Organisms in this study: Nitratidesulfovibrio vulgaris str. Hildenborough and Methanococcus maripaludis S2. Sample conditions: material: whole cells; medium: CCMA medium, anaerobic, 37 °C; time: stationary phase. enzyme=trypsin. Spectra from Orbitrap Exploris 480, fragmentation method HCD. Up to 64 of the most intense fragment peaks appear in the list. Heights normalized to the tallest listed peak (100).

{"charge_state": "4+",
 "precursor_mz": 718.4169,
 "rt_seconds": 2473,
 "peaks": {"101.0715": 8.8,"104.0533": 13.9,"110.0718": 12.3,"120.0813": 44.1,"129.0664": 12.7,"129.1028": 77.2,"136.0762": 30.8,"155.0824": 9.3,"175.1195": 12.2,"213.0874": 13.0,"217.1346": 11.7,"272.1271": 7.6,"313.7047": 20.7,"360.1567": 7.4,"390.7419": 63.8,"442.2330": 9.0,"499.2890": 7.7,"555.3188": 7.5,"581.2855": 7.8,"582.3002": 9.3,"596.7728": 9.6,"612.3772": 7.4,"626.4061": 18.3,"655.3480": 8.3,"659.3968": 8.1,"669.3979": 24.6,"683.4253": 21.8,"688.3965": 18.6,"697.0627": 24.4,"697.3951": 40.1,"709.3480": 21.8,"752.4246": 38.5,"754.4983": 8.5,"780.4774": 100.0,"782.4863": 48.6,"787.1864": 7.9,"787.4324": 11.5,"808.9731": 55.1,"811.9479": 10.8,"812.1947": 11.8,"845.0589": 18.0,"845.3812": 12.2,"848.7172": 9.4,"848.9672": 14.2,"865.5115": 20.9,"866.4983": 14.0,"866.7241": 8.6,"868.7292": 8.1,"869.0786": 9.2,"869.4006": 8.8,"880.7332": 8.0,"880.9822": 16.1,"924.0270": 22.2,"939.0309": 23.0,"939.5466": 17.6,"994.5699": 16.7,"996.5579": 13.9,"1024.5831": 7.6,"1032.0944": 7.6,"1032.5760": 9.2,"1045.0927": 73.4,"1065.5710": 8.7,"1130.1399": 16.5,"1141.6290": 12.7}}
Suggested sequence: KVAAELGLPDFIIWRHPFPGPGLAIR (almost certain, 99%)
Mods: none | Intensity explained: 63% | Cleavages seen: 15 of 25 | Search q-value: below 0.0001 | Protein: GMP synthase [glutamine-hydrolyzing] (guaA, Q72D86) | Observed mass: 2869.638 Da | Residues the ladder does not order: K1-E5, R15-H16, P17-F18, P21-I25
Ion assignments: y1+ (175.1195) | y6+ (626.4061) | y6++ (313.7047) | y7+ (683.4253) | y8+ (780.4774) | y8++ (390.7419) | y10+ (1024.5831) | y12++ (659.3968) | y13++ (752.4246) | y14++ (808.9731) | y15++ (865.5115) | y16++ (939.0309) | y17++ (996.5579) | y18++ (1045.0927) | y18+++ (697.0627) | y20++ (1130.1399) | b5+ (499.2890) | b6+ (612.3772) | b7+ (669.3979) | b8+ (782.4863) | b10+ (994.5699) | b11+ (1141.6290) | b16++ (924.0270) | int PG (155.0824) | int PD (213.0874) | int AAE (272.1271) | int PDF (360.1567) | Imm-H (110.0718) | Imm-F (120.0813) | y18+++ isotope (697.3951)